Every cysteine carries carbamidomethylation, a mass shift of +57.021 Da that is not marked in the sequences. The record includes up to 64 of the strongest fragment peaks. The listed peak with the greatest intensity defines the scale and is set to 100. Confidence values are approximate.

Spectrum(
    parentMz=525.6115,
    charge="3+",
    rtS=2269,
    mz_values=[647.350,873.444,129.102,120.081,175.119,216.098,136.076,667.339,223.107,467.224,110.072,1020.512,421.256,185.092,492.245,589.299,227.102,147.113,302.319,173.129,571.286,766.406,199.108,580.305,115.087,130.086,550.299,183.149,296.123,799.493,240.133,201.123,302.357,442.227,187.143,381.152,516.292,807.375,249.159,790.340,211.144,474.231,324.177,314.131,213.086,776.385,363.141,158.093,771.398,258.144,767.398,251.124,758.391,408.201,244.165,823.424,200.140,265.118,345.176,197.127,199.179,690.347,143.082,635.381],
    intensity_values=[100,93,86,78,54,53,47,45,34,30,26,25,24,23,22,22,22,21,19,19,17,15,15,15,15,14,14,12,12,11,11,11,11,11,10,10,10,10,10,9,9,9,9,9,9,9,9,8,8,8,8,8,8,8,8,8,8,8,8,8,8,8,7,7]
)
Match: LPSEKFPEPEVFR (99%)
Mass error: -0.9 ppm; Bonds covered: 8 of 12; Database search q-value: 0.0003; Taxon: Giardia duodenalis; Stretches of unproven order: L1-P2, S3-K5, V11-F12
Peak annotations: 120.081 imm(F) | 158.093 y1-NH3 | 175.119 y1 | 183.149 a2 | 211.144 b2 | 296.123 int. PSE-H2O | 314.131 int. PSE | 324.177 y5²⁺ | 345.176 int. SEK | 421.256 y3 | 442.227 int. PSEK | 492.245 int. SEKF | 550.299 y4 | 589.299 int. PSEKF | 647.350 y5 | 758.391 y6-H2O | 776.385 y6 | 873.444 y7 | 1020.512 y8

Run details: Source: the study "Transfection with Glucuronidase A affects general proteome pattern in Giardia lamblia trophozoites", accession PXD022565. The sample material stems from Giardia duodenalis assemblage B. The sample: strain: WBC6; material: trophozoites; genotype: wild type (untransfected); medium: modified TYI-S-33. Cleavage enzyme: trypsin. Run on Q Exactive HF, fragmented with HCD.